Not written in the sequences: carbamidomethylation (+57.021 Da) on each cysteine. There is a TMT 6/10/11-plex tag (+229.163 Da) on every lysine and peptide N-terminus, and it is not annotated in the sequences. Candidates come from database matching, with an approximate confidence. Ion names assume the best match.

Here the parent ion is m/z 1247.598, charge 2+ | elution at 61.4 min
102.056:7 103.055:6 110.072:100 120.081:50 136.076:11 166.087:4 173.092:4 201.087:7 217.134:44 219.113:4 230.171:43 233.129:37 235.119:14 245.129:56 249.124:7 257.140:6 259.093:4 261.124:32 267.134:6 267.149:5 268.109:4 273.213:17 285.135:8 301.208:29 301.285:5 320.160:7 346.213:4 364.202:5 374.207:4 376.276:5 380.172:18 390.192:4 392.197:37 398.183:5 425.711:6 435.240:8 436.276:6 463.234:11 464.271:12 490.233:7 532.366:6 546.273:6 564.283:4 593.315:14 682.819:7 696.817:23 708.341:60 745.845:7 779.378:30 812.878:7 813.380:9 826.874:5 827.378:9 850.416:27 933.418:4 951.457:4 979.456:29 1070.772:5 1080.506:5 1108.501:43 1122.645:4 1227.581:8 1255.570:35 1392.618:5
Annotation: 110.072 -> H immonium | 708.341 -> b4 | 245.129 -> int PF | 120.081 -> F immonium | 217.134 -> int PF-CO | 1108.501 -> b8 | 230.171 -> whole tag | 233.129 -> int PY-CO | 392.197 -> int PFF | 1255.570 -> b9 | 261.124 -> int PY | 779.378 -> b5 | 301.208 -> b1 | 979.456 -> b7 | 850.416 -> b6 | 696.817 -> b10^2 | 273.213 -> a1 | 235.119 -> int HP | 593.315 -> b3 | 464.271 -> b2 | 463.234 -> int PFFA | 136.076 -> Y immonium | 827.378 -> b12^2 isotope | 285.135 -> int FH | 1227.581 -> a9 | 320.160 -> y3-H2O | 249.124 -> y2-H2O | 201.087 -> int AE | 102.056 -> E immonium | 257.140 -> int FH-CO | 267.134 -> y2 | 436.276 -> a2 | 1392.618 -> b10 | 826.874 -> b12^2 | 1080.506 -> a8 | 398.183 -> int HPY | 166.087 -> y1 | 564.283 -> int PFFAT | 173.092 -> int AT | 259.093 -> int EE | 374.207 -> int PYI | 951.457 -> a7 | 219.113 -> int FA
Match: AYEDAAEEFHPYIPFFATF (0.99)
Modified residues: only the fixed ones
Formula: C119[13C]4H161N22[15N]O33
Monoisotopic mass: 2493.1732 Da
Bond coverage: 13 of 18
Organism: Mus musculus
Peptide ends: one end was not made by the enzyme

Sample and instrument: The sample originates from Mus musculus. Experimental condition: strain: C57BL/6 background; material: tibialis anterior muscle; health: mixed: healthy and Duchenne muscular dystrophy models; time: 80 weeks of age; multiplexed genotypes: wild type, mdx, mdx52 (3 mice each); fraction: IEF fraction 27. Digestion: trypsin. Run on Q Exactive, fragmented with HCD.